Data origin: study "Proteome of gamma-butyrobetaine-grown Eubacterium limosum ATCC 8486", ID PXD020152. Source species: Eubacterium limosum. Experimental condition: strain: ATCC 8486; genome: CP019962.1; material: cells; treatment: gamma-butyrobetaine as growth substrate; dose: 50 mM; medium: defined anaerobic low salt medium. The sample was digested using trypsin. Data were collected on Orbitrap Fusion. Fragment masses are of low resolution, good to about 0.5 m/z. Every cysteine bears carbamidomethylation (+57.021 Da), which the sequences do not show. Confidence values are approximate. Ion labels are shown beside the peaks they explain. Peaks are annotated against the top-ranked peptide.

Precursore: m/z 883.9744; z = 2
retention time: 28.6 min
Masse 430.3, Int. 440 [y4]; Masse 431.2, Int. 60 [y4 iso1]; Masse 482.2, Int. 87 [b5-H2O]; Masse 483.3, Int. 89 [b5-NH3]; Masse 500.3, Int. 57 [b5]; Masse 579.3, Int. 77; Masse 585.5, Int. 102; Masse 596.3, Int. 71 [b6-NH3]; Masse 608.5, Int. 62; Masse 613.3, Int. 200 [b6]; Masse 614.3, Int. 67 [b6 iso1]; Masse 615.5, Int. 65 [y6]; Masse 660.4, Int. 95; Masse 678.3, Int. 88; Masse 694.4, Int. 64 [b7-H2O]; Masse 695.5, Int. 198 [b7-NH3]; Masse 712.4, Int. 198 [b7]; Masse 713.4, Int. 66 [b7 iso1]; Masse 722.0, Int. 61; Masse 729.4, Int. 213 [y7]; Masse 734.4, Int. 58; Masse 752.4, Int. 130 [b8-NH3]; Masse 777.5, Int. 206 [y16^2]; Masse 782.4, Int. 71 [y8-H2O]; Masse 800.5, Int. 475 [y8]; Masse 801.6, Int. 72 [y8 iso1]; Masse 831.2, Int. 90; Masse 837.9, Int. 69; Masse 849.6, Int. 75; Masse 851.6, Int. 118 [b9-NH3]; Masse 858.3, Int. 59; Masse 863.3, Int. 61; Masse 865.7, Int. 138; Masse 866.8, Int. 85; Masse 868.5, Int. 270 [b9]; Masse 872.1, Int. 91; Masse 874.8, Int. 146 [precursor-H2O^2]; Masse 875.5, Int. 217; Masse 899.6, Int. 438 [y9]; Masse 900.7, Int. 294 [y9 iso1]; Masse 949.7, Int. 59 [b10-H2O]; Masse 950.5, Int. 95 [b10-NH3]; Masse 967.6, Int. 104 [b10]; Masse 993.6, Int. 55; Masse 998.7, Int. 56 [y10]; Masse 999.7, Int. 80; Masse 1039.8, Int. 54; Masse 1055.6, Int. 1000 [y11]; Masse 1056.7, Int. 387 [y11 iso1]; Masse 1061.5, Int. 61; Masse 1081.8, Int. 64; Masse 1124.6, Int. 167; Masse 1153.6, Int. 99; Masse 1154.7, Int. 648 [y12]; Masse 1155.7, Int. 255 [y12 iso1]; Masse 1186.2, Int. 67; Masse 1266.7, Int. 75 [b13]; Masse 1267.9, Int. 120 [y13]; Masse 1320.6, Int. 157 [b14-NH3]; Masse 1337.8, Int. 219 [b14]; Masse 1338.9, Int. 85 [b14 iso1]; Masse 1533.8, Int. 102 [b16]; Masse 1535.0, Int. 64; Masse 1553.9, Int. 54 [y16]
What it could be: {"NVN(deam)GNIVGVVANNAPVSK": 0.85, "NVNGN(deam)IVGVVANNAPVSK": 0.15}
Mods: deamidation on N3; Elemental formula: C75H127N23O26; Monoisotopic mass: 1765.9323 Da; Intensity explained: 78%; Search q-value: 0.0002; Neutral mass: 1765.934 Da; Order taken from the database: N1-V2, N3-N5, P15-V16, S17-K18